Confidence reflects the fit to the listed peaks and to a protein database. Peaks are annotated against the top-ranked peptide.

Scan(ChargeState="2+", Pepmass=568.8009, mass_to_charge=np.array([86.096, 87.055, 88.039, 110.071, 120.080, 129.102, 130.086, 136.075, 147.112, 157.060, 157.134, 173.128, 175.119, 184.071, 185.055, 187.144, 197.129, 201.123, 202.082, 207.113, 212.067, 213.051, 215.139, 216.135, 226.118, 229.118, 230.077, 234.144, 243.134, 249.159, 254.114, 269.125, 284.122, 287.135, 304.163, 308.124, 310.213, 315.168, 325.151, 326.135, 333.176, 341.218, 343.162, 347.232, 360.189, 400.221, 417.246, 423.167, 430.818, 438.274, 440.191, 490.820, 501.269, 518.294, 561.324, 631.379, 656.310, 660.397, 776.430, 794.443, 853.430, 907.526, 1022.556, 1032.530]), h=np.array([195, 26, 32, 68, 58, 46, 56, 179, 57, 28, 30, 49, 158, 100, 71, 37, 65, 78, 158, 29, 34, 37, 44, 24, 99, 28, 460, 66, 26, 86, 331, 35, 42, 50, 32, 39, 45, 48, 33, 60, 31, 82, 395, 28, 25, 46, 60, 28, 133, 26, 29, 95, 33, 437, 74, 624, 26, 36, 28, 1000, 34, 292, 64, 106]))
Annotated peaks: y1 175.119, y2 304.163, y3 417.246, y4 518.294, y5 631.379, y6 794.443, y7 907.526, y8 1022.556, b2 230.077, b3 343.162, y2-NH3 287.135, y3-NH3 400.221, y4-NH3 501.269, y6-H2O 776.430, b2-H2O 212.067, b2-NH3 213.051, b3-H2O 325.151, b3-NH3 326.135, a1 87.055, a2 202.082, a3 315.168, int(IT-CO) 187.144, int(IT-H2O) 197.129, int(DL-CO) 201.123, int(IT) 215.139, int(DL) 229.118, int(IE) 243.134, immonium L/I 86.096, immonium D 88.039, immonium Y 136.075
Proposed sequence: NDLYITIER (99%)
Mass error: -0.1 ppm | Matched intensity: 69% | Bonds covered: 8 of 8 | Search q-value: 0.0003 | Source protein: Dedicator of cytokinesis protein 4 (DOCK4, Q8N1I0) | Position in protein: 402-410 | Neutral mass: 1135.587 Da | Order taken from the database: none

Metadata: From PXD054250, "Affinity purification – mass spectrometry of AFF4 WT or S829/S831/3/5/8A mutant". The sample comes from Homo sapiens. Recorded for this sample: strain: HEK293T; material: cells; treatment: insulin; dose: 100 nM; time: 30 min; extract: anti-FLAG immunoprecipitation. Proteolysis was carried out with trypsin. What were the spectra measured on? Orbitrap Fusion Lumos. Multiply charged fragments may be listed at their singly charged m/z, since the data were charge-deconvoluted.